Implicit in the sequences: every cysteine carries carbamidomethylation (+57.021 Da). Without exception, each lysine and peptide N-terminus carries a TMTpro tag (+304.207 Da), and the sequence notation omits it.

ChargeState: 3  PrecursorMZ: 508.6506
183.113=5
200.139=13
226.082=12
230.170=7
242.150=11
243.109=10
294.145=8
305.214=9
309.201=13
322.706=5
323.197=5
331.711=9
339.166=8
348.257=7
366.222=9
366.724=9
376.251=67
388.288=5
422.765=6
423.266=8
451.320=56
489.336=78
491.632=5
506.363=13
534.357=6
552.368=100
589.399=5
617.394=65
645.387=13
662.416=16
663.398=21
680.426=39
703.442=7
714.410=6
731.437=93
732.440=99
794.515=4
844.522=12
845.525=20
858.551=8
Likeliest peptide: ALQNLQTK (99%)
Modifications: only the fixed ones | Backbone bonds with an ion: 7 of 7 | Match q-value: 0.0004 | Protein: Vinculin (Vcl, Q64727) | Species: Mus musculus | Precursor neutral mass: 1522.930 Da
Fragment matches: {"242.150": "int LQ", "243.109": "int QN", "305.214": "cleaved tag", "331.711": "y3-18(2+)", "348.257": "a1", "376.251": "b1", "451.320": "y1", "489.336": "b2", "534.357": "y2-18", "552.368": "y2", "589.399": "a3", "617.394": "b3", "662.416": "y3-18", "663.398": "y3-17", "680.426": "y3", "703.442": "a4", "714.410": "b4-17", "731.437": "b4", "844.522": "b5"}

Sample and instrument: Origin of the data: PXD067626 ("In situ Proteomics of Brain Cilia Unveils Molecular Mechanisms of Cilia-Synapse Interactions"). The sample originates from Mus musculus. Recorded for this sample: extract: streptavidin-enriched biotinylated proteins; fraction: fraction 9. The peptides result from digestion with trypsin. The experiment used HCD for fragmentation.